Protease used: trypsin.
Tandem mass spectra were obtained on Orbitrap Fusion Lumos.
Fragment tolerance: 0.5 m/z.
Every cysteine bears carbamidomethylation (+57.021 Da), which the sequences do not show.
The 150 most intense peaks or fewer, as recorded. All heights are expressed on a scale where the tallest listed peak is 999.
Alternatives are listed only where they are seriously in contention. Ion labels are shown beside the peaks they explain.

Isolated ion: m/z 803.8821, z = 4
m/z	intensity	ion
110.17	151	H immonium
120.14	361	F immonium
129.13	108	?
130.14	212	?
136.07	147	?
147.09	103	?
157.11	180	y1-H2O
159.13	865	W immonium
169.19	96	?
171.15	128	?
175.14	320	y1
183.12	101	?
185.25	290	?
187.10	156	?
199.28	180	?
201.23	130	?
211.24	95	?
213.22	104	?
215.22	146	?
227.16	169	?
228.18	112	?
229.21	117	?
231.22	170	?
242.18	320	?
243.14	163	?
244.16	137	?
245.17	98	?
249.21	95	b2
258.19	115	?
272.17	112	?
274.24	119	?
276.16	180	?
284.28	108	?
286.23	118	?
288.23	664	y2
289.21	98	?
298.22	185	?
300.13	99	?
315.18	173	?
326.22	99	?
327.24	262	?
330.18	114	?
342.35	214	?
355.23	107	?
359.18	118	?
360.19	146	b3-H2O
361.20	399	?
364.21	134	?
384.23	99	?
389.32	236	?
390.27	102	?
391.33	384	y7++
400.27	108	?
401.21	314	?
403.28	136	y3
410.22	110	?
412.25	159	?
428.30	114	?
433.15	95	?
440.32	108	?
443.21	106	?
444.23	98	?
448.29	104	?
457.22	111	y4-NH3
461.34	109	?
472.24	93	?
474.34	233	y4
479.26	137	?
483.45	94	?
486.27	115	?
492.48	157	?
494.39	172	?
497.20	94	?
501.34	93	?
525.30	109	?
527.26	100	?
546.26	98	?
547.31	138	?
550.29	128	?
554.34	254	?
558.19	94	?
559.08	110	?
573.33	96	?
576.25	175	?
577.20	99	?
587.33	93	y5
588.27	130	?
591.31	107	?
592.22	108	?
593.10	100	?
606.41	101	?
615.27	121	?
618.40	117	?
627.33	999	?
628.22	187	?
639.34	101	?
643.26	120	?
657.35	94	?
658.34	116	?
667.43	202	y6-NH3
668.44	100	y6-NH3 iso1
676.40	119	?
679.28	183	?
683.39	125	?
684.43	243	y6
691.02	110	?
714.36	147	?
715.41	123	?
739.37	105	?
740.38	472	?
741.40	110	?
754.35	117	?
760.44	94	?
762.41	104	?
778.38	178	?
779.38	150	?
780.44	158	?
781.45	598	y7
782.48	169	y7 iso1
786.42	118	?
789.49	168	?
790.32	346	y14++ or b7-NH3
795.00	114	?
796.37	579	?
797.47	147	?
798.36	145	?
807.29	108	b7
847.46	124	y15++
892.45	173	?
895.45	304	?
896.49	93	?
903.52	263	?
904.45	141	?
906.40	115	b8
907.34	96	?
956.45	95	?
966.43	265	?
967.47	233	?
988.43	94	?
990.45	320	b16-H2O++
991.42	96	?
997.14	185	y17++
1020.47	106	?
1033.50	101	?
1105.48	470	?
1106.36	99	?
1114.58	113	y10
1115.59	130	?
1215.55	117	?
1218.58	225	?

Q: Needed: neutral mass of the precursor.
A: 3211.499 Da, obtained as 4 × (m/z − 1.00728).

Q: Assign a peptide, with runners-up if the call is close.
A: FTEENGEVWQWIDPEHTFGEPPIADLR, probability 99%

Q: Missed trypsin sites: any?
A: None present.